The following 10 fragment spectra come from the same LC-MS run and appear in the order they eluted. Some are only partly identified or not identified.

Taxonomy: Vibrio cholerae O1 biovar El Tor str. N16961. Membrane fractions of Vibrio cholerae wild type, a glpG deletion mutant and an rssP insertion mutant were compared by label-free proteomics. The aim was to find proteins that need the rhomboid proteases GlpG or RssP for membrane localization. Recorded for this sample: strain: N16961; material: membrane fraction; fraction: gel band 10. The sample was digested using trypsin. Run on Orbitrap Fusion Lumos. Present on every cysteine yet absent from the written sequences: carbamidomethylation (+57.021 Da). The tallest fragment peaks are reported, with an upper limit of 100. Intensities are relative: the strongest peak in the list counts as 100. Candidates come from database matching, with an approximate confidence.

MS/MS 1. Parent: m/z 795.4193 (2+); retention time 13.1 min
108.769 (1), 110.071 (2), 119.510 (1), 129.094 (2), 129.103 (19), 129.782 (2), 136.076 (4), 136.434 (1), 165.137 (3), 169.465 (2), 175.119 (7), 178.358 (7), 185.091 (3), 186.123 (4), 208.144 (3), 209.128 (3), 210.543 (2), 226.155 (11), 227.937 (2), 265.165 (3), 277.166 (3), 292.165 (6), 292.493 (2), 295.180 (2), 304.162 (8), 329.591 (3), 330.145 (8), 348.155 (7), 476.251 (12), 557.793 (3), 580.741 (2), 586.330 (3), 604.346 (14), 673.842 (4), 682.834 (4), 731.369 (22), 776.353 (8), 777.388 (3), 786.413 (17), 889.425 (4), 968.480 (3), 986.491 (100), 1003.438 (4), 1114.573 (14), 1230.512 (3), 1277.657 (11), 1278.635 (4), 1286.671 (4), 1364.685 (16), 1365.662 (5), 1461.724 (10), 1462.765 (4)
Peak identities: y1 at 175.119, y2 at 304.162, y6 at 776.353, y8 at 986.491, y9 at 1114.573, y9 2+ at 557.793, y10 at 1277.657, y11 at 1364.685, y12 at 1461.724, y12 2+ at 731.369, b2 at 226.155, b4 at 476.251, b5 at 604.346, b11 at 1286.671, y8-H2O at 968.480, y11-H2O 2+ at 673.842, b2-H2O at 208.144, b2-NH3 at 209.128, b3-H2O at 295.180, b5-H2O at 586.330, prec-H2O 2+ at 786.413, internal PS at 185.091, internal YK at 292.165, internal PSY-H2O at 330.145, internal PSY at 348.155, immonium Y at 136.076
Best match: KPSYKPLSQQEER [confident]
Precursor error: +2.0 ppm
Cleavages seen: 8 of 12
Protein match: Acyl protein synthase/acyl-CoA reductase RfbN (VC_0251, Q9KV99)
Species: Vibrio cholerae

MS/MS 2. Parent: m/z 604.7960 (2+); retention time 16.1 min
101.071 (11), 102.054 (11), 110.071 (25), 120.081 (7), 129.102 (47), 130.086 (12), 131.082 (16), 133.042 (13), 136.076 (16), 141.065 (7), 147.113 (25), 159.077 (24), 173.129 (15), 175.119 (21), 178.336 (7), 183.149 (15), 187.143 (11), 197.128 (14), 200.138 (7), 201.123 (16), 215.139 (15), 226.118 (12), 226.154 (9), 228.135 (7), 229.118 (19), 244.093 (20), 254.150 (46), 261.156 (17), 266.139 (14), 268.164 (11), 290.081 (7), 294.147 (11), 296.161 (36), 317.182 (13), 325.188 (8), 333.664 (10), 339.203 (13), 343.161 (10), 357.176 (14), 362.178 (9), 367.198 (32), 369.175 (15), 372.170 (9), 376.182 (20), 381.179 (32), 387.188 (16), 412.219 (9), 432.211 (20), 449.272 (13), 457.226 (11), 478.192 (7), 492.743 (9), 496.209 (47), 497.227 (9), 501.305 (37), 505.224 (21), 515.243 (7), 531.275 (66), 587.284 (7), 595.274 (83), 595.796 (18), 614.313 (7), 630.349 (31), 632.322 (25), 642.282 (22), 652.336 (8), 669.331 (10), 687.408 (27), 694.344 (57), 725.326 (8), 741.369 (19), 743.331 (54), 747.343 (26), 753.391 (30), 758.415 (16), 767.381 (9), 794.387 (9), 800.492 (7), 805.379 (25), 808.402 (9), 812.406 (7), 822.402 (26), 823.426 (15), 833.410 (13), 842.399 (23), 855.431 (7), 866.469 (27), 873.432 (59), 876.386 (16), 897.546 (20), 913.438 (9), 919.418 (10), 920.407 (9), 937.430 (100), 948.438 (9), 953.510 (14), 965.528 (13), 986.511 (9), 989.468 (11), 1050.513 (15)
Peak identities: y1 at 147.113, y2 at 294.147, y3 at 381.179, y4 at 496.209, y5 at 595.274, y6 at 694.344, y7 at 822.402, y8 at 937.430, y9 at 1050.513, b2 at 159.077, b4 at 387.188, b5 at 515.243, b6 at 614.313, y1-H2O at 129.102, y1-NH3 at 130.086, y3-CH4SO at 317.182, y4-CH4SO at 432.211, y4-H2O at 478.192, y5-CH4SO at 531.275, y6-CH4SO at 630.349, y7-NH3 at 805.379, y8-CH4SO at 873.432, y8-H2O at 919.418, y8-NH3 at 920.407, y9-CH4SO at 986.511, b2-H2O at 141.065, b3-H2O at 254.150, b4-H2O at 369.175, a2 at 131.082, prec-H2O 2+ at 595.796, internal DQV at 343.161, internal IDQ at 357.176, immonium Q at 101.071
Best match: GTIDQVVDSM[Oxidation]K [confident]
Precursor error: +1.6 ppm
Cleavages seen: 9 of 10
Protein match: 1-acyl-sn-glycerol-3-phosphate acyltransferase (VC_2513, Q9KP63)
Species: Vibrio cholerae

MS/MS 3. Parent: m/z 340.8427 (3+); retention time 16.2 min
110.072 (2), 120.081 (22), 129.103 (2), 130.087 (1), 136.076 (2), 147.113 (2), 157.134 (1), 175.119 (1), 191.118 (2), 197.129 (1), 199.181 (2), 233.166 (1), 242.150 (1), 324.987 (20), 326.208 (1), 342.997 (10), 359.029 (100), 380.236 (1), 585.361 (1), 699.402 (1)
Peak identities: y1 at 147.113, y1-H2O at 129.103, y1-NH3 at 130.087, a2 at 233.166, immonium H at 110.072, immonium F at 120.081
Best match: FLAEEHFK [possible]

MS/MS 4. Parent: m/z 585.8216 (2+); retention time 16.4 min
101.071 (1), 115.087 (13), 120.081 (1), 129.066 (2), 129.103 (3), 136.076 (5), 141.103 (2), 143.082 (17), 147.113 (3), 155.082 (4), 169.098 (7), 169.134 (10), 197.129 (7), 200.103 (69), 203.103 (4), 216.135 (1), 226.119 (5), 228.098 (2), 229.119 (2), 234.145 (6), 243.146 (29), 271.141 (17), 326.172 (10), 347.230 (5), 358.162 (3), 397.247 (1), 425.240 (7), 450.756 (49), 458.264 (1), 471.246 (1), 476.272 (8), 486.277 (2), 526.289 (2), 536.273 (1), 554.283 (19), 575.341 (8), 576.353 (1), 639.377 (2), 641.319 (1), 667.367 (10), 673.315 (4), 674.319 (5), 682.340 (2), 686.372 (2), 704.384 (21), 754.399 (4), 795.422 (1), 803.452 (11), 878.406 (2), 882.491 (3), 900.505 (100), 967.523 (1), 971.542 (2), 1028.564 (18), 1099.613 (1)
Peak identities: y1 at 147.113, y2 at 234.145, y3 at 347.230, y4 at 476.272, y5 at 575.341, y6 at 704.384, y7 at 803.452, y8 at 900.505, y8 2+ at 450.756, y9 at 971.542, y9 2+ at 486.277, y10 at 1028.564, b2 at 143.082, b3 at 200.103, b4 at 271.141, y1-H2O at 129.103, y2-H2O at 216.135, y4-H2O at 458.264, y6-H2O at 686.372, y8-H2O at 882.491, a2 at 115.087, a4 at 243.146, internal AG-CO at 101.071, internal AG at 129.066, internal AP-CO at 141.103, internal AP at 169.098, internal PV-CO at 169.134, internal PV at 197.129, internal GAP at 226.119, internal VE at 229.119, internal PVE at 326.172, internal EVE at 358.162, internal PVEV at 425.240, internal EVEI at 471.246, internal PVEVE at 554.283, internal PVEVEI at 667.367
Best match: AAGAPVEVEISK [confident]
Precursor error: -0.5 ppm
Cleavages seen: 10 of 11
Protein match: Ubiquinol-cytochrome c reductase iron-sulfur subunit (VC_0573, Q9KUE8)
Species: Vibrio cholerae

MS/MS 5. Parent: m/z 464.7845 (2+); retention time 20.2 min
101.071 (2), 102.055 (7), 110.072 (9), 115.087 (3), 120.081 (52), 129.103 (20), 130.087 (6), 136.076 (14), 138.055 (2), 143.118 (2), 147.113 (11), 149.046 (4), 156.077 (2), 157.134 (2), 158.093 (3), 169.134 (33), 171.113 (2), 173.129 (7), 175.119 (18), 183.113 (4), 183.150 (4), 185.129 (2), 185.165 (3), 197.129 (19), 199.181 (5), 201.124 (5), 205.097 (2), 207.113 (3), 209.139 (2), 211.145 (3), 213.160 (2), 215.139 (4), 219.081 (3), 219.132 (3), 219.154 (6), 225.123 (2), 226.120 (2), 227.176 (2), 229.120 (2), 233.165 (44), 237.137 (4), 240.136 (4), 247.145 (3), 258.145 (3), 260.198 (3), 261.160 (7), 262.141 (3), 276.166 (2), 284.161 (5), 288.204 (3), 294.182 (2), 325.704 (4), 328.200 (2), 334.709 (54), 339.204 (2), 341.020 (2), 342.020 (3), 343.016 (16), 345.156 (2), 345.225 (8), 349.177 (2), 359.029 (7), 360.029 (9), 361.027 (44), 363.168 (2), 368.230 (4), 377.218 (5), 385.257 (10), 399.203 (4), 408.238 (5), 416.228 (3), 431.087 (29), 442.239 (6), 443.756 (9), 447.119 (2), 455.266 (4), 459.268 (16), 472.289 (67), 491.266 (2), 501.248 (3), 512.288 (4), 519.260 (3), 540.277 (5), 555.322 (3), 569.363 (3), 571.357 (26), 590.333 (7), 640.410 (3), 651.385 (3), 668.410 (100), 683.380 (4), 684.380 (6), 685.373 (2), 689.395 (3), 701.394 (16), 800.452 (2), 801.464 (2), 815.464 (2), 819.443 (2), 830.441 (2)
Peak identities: y1 at 175.119, y2 at 288.204, y3 at 385.257, y4 at 472.289, y5 at 571.357, y6 at 668.410, y6 2+ at 334.709, b2 at 261.160, y1-NH3 at 158.093, y3-NH3 at 368.230, y4-NH3 at 455.266, y6-NH3 at 651.385, y6-H2O 2+ at 325.704, a2 at 233.165, internal PV-CO at 169.134, internal LP-CO at 183.150, internal PV at 197.129, internal LP at 211.145, internal PVS at 284.161, immonium F at 120.081
Best match: FLPVSPIR [confident]
Precursor error: +0.3 ppm
Cleavages seen: 6 of 7
Protein match: RNA polymerase-associated protein RapA (rapA, Q9KP70)
Species: Vibrio cholerae
Probably co-isolated: VKGGFTVELNGIR (3+), giving y3 at 345.225, y4 at 459.268, b6 at 590.333, b7 at 689.395, y6 at 701.394

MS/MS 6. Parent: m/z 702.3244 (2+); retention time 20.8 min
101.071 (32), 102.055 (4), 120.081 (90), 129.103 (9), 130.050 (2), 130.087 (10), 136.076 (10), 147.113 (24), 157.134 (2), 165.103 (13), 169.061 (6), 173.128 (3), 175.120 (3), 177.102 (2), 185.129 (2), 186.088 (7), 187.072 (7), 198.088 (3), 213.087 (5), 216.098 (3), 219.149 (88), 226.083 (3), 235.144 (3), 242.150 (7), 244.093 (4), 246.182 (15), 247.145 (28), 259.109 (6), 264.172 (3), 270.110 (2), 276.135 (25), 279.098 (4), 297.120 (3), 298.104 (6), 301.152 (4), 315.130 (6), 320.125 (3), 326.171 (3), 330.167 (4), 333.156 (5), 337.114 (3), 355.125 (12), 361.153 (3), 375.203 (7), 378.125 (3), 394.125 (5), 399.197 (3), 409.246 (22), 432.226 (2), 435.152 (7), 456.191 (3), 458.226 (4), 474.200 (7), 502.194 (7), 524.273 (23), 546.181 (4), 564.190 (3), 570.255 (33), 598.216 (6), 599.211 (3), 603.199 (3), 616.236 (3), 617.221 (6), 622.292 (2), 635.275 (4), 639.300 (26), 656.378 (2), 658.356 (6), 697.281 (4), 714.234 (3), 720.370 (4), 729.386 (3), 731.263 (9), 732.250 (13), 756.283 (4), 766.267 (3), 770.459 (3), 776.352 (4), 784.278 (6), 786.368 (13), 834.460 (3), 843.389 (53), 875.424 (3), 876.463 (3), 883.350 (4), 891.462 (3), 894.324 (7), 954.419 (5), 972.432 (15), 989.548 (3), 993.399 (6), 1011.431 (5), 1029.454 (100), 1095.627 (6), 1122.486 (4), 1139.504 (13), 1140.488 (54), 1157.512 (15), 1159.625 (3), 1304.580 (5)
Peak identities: y1 at 147.113, y2 at 246.182, y3 at 409.246, y4 at 524.273, y5 at 639.300, y6 at 786.368, y7 at 843.389, y8 at 972.432, y9 at 1029.454, y10 at 1157.512, y11 at 1304.580, b2 at 247.145, b3 at 375.203, b4 at 432.226, y1-H2O at 129.103, y1-NH3 at 130.087, y8-H2O at 954.419, y10-H2O at 1139.504, y10-NH3 at 1140.488, y10-H2O 2+ at 570.255, a2 at 219.149, internal GE-H2O at 169.061, internal QG at 186.088, internal GE at 187.072, internal GEG-H2O at 226.083, internal GEG at 244.093, internal FQ at 276.135, internal DY at 279.098, internal QGE-H2O at 297.120, internal QGE at 315.130, internal GFD at 320.125, internal FQG at 333.156, internal DDY at 394.125, internal GFDD at 435.152, immonium Q at 101.071, immonium E at 102.055, immonium F at 120.081, immonium Y at 136.076
Best match: VFQGEGFDDYVK [confident]
Precursor error: -4.4 ppm
Cleavages seen: 11 of 11
Protein match: Ribosomal RNA large subunit methyltransferase E (rlmE, Q9KU87)
Species: Vibrio cholerae

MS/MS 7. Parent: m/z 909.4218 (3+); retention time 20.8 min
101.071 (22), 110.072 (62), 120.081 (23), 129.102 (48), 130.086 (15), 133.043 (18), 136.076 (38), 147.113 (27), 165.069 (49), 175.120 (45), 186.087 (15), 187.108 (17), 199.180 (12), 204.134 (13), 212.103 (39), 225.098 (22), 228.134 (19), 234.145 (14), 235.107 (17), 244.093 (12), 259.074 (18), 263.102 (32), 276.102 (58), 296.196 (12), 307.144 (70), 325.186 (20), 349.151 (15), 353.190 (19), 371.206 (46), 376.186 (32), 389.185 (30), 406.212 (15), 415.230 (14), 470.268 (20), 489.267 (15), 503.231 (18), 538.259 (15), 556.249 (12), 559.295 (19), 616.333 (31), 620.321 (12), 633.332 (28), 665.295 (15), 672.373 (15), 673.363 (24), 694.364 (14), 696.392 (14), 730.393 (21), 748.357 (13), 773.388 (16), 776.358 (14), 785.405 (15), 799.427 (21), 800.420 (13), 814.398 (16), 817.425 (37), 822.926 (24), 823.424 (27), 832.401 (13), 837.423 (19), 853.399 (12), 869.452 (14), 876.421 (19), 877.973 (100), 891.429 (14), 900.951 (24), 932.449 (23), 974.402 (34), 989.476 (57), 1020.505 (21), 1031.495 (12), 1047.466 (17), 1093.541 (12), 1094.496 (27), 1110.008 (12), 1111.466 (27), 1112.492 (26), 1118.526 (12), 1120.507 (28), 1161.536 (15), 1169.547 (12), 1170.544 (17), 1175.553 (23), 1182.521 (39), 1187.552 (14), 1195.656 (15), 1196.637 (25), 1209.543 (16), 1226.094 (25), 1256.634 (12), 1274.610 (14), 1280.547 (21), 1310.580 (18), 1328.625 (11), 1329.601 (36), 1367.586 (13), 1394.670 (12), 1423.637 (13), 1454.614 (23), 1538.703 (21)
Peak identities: y1 at 147.113, y2 at 234.145, y3 at 371.206, y4 at 470.268, y5 at 633.332, y6 at 748.357, y7 at 876.421, y9 at 1094.496, y10 at 1209.543, y11 at 1310.580, y12 at 1423.637, y13 at 1538.703, y20 2+ at 1169.547, y21 2+ at 1226.094, b2 at 276.102, b3 at 389.185, b4 at 503.231, b9 2+ at 538.259, b18 2+ at 1047.466, y1-H2O at 129.102, y1-NH3 at 130.086, y3-H2O at 353.190, b2-CH4SO at 212.103, b2-NH3 at 259.074, b3-CH4SO at 325.186, b19-NH3 2+ at 1120.507, immonium Q at 101.071, immonium H at 110.072, immonium Y at 136.076
Best match: M[Oxidation]QINIQGHHIDLTDSMQDYVHSK [probable]
Precursor error: -5.6 ppm
Cleavages seen: 16 of 22
Protein match: Ribosome hibernation promoting factor (VC_2530, H9L4N9)
Species: Vibrio cholerae

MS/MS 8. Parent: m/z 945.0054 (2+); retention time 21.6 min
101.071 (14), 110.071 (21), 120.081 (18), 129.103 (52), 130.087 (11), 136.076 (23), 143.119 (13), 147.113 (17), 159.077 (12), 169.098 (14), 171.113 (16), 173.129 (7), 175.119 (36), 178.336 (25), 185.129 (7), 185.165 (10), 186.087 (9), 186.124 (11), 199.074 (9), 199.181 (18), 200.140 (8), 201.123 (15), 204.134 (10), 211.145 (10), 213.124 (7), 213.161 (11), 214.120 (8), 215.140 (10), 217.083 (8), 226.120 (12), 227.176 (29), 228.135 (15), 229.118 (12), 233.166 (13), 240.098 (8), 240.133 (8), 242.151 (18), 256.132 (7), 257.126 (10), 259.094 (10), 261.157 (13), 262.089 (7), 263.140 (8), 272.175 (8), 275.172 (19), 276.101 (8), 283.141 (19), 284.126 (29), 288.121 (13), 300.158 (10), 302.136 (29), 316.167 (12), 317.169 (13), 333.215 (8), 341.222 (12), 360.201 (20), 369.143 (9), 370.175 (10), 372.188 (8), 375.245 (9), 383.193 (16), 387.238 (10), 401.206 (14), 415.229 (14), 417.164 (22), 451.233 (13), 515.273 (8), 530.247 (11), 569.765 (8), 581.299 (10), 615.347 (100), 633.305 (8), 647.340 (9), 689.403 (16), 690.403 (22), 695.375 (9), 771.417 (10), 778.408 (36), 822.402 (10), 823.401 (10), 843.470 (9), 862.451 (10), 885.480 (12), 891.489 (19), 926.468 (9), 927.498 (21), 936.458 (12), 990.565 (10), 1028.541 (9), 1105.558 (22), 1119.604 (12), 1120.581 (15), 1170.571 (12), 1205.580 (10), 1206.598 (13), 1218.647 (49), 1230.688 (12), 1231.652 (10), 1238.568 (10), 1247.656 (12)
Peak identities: y1 at 147.113, y3 at 333.215, y6 at 615.347, y7 at 778.408, y8 at 891.489, y9 at 990.565, y10 at 1119.604, y11 at 1247.656, b3 at 302.136, b4 at 401.206, y1-H2O at 129.103, y1-NH3 at 130.087, b3-H2O at 284.126, b4-H2O at 383.193, internal PGQ at 283.141, internal VLQ at 341.222, internal PGQS at 370.175, internal GQSV at 372.188, immonium Q at 101.071, immonium Y at 136.076
Best match: VDSVLQQEVLYPGQSVK [confident]
Precursor error: +1.1 ppm
Cleavages seen: 10 of 16
Protein match: SpoOM-related protein (VC_0039, Q9KVV0)
Species: Vibrio cholerae

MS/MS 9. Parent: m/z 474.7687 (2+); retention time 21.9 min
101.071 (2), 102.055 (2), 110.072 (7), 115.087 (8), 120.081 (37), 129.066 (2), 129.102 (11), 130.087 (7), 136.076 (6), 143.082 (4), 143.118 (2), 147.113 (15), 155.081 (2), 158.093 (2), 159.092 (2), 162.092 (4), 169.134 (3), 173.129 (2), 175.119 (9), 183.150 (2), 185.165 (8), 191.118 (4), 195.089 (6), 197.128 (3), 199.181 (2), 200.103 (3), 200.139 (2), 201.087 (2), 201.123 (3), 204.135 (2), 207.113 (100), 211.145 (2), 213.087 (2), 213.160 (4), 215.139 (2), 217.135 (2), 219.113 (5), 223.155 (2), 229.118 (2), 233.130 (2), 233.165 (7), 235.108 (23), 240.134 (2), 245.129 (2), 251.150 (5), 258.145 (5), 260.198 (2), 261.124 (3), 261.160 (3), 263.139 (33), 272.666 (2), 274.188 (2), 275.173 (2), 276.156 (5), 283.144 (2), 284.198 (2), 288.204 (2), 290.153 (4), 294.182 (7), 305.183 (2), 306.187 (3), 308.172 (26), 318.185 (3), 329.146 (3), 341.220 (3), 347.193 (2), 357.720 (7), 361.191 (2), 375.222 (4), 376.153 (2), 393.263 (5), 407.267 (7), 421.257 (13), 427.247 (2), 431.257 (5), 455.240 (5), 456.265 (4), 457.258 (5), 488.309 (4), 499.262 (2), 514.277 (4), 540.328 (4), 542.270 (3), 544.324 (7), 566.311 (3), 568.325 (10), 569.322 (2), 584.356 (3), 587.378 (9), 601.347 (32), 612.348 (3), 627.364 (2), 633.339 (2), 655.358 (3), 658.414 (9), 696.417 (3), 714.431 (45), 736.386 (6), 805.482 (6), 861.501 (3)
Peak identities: y1 at 147.113, y2 at 294.182, y3 at 407.267, y4 at 544.324, y4 2+ at 272.666, y5 at 601.347, y6 at 714.431, y6 2+ at 357.720, y7 at 861.501, y7 2+ at 431.257, b2 at 235.108, b5 at 542.270, b6 at 655.358, y1-H2O at 129.102, y1-NH3 at 130.087, a2 at 207.113, a5 at 514.277, a6 at 627.364, internal GH at 195.089, internal HL-CO at 223.155, internal FL-CO at 233.165, internal HL at 251.150, internal FL at 261.160, internal LGH at 308.172, internal LGHL at 421.257, internal FLGH at 455.240, immonium H at 110.072, immonium F at 120.081
Best match: SFLGHLFK [confident]
Precursor error: -0.0 ppm
Cleavages seen: 7 of 7
Protein match: Na(+)-translocating NADH-quinone reductase subunit A (nqrA, Q9KPS1)
Species: Vibrio cholerae

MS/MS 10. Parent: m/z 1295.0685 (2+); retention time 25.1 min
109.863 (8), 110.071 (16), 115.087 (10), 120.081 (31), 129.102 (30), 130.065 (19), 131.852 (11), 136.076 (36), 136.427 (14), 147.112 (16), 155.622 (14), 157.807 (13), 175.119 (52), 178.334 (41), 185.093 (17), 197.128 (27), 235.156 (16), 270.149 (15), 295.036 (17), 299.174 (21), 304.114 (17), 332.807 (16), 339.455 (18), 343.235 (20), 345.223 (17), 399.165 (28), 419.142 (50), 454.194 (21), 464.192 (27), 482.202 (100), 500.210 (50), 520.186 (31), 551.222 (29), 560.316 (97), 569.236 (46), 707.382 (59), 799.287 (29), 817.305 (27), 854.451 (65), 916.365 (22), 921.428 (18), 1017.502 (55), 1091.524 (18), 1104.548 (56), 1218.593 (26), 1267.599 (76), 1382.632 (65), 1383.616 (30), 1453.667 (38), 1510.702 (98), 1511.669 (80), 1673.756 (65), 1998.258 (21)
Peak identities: y1 at 175.119, y3 at 345.223, y6 at 560.316, y7 at 707.382, y8 at 854.451, y9 at 1017.502, y10 at 1104.548, y11 at 1267.599, y12 at 1382.632, y13 at 1453.667, y14 at 1510.702, y15 at 1673.756, b3 at 399.165, b4 at 500.210, b7 at 817.305, b8 at 916.365, b4-H2O at 482.202, b5-H2O at 569.236, b7-H2O at 799.287, internal TSD at 304.114, internal TSDD at 419.142, immonium F at 120.081, immonium Y at 136.076
Best match: [Gln->pyro-Glu]-QWTTSDDVYGADYSYFFGGTGLR [confident]
Precursor error: +3.6 ppm
Cleavages seen: 15 of 22
Protein match: Porin, putative (VC_1854, Q9KQZ3)
Species: Vibrio cholerae